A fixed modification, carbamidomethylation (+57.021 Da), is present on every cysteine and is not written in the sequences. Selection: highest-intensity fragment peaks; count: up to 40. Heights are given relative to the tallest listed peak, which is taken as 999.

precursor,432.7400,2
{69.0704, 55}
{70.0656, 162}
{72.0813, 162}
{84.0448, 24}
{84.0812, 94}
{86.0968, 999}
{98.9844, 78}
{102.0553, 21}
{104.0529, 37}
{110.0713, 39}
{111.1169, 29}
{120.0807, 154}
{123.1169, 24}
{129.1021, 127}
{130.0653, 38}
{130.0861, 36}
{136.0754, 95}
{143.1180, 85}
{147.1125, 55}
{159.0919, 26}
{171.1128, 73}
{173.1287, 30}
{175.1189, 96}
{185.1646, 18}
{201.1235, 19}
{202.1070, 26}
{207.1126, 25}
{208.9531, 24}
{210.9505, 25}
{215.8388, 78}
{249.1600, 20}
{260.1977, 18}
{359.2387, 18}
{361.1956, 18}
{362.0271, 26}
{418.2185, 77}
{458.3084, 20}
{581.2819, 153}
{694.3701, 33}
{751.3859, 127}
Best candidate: IGIYGWR (0.99)
Calculated mass: 863.4654 Da
Precursor mass error: +0.1 ppm
Share of listed intensity explained: 55%
Bond coverage: 6 of 6
Measured neutral mass: 863.465 Da
Stretches of unproven order: none
Fragment ions:
y1 175.1189
y2 361.1956
y3 418.2185
y4 581.2819
y5 694.3701
y6 751.3859
b2 171.1128
a2 143.1180
imm L/I 86.0968
imm Y 136.0754
imm W 159.0919

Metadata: The peptides come from proteins digested with trypsin. The measurements used Q Exactive HF-X as the mass spectrometer and HCD for fragmentation.